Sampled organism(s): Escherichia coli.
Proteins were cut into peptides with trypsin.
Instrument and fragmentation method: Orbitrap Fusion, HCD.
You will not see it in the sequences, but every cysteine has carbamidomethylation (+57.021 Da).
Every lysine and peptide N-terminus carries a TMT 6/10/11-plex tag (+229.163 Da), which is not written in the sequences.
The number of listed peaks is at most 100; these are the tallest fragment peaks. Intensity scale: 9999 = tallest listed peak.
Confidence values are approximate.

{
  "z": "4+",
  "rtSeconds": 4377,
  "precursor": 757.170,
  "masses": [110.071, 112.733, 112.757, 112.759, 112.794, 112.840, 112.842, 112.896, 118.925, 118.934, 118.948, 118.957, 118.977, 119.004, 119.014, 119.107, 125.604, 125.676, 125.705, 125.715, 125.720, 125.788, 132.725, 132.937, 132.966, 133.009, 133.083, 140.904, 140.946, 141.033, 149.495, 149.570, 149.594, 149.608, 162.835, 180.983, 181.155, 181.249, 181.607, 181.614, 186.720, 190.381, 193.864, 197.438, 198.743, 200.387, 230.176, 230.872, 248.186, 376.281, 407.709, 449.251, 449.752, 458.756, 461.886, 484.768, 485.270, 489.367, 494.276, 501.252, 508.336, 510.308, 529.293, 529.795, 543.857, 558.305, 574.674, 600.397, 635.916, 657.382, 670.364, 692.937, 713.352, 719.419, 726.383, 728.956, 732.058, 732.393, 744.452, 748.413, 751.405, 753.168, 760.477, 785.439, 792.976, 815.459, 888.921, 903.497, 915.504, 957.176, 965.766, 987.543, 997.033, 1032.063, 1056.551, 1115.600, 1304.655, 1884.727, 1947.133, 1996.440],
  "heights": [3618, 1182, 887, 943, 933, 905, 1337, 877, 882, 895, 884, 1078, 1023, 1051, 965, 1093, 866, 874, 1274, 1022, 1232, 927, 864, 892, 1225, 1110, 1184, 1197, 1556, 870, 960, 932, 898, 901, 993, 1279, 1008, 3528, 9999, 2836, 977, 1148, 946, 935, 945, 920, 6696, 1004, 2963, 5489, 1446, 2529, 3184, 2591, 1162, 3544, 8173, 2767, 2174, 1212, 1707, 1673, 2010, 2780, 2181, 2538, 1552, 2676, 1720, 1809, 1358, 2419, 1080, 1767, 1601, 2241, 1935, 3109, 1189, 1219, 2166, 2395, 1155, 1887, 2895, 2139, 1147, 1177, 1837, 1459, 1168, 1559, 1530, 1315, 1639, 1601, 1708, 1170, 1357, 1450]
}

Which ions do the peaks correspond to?
376.281 y1 +K, 489.367 y2 +L, 719.419 y4 +DD, 1304.655 y10, 508.336 b5(2+), 543.857 b6(2+) +A, 600.397 b7(2+) +I, 635.916 b8(2+) +A, 692.937 b9(2+) +N, 792.976 b11(2+) +AE, 574.674 b12(3+) +H, 732.058 b17(3+), 529.293 y8-H2O(2+), 110.071 H immonium, 732.393 b17(3+) iso1

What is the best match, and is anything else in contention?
{"KVLESAIANAEHNDGADIDDLK": "99%"}

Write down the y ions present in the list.
y1, y2, y4 and y10.

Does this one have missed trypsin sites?
1 (after K1).

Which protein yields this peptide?
Large ribosomal subunit protein uL22 (rplV, P61177), residues 49 to 70.